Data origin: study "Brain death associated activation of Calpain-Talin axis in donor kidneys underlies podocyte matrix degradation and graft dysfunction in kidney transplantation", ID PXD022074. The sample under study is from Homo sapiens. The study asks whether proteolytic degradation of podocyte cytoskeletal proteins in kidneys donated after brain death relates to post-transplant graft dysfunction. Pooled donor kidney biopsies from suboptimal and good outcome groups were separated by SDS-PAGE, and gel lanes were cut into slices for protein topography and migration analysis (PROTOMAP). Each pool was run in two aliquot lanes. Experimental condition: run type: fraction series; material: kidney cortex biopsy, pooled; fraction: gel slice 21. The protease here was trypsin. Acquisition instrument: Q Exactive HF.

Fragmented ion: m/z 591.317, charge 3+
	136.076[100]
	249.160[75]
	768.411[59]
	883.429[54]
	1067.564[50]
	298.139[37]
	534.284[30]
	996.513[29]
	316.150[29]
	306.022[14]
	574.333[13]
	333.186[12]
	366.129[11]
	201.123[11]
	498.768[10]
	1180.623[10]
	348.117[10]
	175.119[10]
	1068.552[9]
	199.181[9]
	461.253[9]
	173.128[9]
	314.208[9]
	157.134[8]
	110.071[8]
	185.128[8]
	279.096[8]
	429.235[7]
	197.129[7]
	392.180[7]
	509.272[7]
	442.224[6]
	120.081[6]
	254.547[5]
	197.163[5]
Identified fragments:
110.07,imm(H)
136.08,imm(Y)
157.13,LA-CO internal
173.13,SL-CO internal
175.12,y1
185.13,LA internal
201.12,SL internal
249.16,a2
279.10,YD internal
298.14,DSL-H2O internal
314.21,SLL internal
316.15,DSL internal
333.19,y3
348.12,YDS-H2O internal
366.13,YDS internal
392.18,b3
429.24,DSLL internal
442.22,y8++
461.25,y4
498.77,y9++
534.28,y10++
574.33,y5
768.41,y7
883.43,y8
996.51,y9
1067.56,y10
1180.62,y11
Potential peptides:
1. LYDSLLALDGHIQSAR [0.99]
Modified residues: none; Intensity explained: 91%; Backbone bonds with an ion: 10 of 15; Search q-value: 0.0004; Protein: Claudin-19 (CLDN19, Q8N6F1); Observed mass: 1770.929 Da